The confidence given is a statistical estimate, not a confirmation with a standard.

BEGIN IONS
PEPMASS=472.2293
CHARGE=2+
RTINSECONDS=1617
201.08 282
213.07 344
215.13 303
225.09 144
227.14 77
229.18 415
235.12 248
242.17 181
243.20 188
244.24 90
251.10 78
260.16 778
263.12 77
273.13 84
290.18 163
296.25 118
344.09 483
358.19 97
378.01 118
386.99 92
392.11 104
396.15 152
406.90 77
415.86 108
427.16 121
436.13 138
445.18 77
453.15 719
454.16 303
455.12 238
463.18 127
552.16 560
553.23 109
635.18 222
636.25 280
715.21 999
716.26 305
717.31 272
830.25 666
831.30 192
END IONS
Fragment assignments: y2+ +DR = 290.18, y3+ +Y = 453.15, y4+ +V = 552.16, y5+ +Y = 715.21, y5++ = 358.19, y6+ +D = 830.25, y6++ = 415.86, b2+ +LD = 229.18, b3+ +Y = 392.11, y2-NH3+ = 273.13, y3-NH3+ = 436.13, y6-H2O++ = 406.90, b5-H2O+ = 636.25, a2+ = 201.08, precursor-H2O++ = 463.18, y3+ 13C = 454.16, y4+ 13C = 553.23, y5+ 13C = 716.26, y6+ 13C = 831.30
Sequence: LDYVYDR
Match probability: 0.99
Chemical formula: C43H62N10O14; Monoisotopic mass: 942.4447 Da; Precursor error: -0.7 ppm; Share of listed intensity explained: 57%; Cleavages seen: 5 of 6; Protein match: Probable N-acetyl-LL-diaminopimelate aminotransferase (dapX, P16524); Residues: 294-300; Neutral mass: 942.444 Da

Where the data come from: Derived from Bacillus subtilis subsp. subtilis NCIB 3610 = ATCC 6051 = DSM 10. Conditions of this sample: strain: NCIB 3610; material: pellicle biofilm cells; time: 28 h. Digestion was done with trypsin. The method of fragmentation was HCD. Low-resolution MS/MS; allow 0.5 m/z on fragment masses.